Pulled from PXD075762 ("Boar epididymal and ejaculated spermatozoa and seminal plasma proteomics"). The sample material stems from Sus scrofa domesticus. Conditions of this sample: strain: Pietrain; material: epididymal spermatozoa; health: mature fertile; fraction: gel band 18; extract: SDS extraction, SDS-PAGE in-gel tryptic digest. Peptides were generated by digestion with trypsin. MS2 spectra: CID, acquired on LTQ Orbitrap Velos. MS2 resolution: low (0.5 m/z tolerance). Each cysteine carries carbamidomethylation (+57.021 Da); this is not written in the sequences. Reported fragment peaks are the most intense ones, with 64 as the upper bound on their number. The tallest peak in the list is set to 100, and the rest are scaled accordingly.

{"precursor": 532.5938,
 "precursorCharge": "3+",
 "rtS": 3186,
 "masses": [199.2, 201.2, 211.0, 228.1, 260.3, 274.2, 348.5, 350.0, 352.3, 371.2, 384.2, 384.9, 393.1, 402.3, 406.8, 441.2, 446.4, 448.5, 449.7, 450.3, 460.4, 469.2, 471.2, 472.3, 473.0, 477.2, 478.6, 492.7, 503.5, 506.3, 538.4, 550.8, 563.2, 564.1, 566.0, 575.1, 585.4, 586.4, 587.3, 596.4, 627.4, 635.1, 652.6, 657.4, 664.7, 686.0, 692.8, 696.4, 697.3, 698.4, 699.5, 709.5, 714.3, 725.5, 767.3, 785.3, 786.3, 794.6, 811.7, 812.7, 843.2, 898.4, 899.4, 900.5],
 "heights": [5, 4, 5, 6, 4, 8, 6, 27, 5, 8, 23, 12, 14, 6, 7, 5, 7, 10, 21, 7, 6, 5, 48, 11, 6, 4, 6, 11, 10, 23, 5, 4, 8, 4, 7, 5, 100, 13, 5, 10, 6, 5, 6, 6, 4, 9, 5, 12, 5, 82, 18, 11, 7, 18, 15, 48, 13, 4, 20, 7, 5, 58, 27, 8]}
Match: QMYCSDLLNPNLK
Estimated confidence: probable
Molecular formula: C68H110N18O22S2; Calculated mass: 1594.7483 Da; Precursor error: +7.0 ppm; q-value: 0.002; Residues the ladder does not order: Q1-D6, P10-K13
Explained peaks: y6++ at 350.0 | b6-H2O++ at 384.2 | b6++ at 393.1 | b7++ at 449.7 | y4 at 471.2 | y4 isotope at 472.3 | b8++ at 506.3 | y5 at 585.4 | y5 isotope at 586.4 | y6 at 698.4 | y6 isotope at 699.5 | b12++ or y12-H2O++ at 725.5 | b6-H2O at 767.3 | b6 at 785.3 | b6 isotope at 786.3 | y7 at 811.7 | y7 isotope at 812.7 | b7 at 898.4 | b7 isotope at 899.4